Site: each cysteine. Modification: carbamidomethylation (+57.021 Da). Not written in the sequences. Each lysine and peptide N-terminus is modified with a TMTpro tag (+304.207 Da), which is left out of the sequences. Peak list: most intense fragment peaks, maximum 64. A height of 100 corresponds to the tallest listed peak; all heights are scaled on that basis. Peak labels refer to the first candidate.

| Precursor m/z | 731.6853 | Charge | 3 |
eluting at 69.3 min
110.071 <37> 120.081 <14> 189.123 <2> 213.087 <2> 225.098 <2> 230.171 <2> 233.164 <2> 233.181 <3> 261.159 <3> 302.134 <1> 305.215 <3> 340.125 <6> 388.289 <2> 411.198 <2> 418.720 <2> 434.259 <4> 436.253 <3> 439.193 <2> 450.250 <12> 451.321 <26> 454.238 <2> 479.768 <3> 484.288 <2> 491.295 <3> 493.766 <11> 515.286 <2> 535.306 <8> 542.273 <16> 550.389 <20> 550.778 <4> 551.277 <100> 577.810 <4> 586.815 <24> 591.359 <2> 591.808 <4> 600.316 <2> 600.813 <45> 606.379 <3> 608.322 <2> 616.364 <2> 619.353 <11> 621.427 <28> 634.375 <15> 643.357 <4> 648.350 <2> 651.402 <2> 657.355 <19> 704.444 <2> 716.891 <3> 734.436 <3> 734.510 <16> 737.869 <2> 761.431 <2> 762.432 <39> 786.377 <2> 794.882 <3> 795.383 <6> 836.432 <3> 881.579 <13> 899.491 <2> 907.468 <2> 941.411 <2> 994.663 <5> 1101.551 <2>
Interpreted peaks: 189.123 -> y2+; 484.288 -> b6++; 794.882 -> b11++; 786.377 -> b11-NH3++; 110.071 -> immonium H; 120.081 -> immonium F; 305.215 -> intact tag
Likeliest peptide: VLQQGHFEDDDPDGFLG, uncertain, 60%; something unlisted, uncertain, 40%

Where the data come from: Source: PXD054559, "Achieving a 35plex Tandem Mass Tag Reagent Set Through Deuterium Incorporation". Origin (species): Homo sapiens. The sample: material: cells. The protein sample was treated with trypsin for digestion. Fragmentation mode: HCD.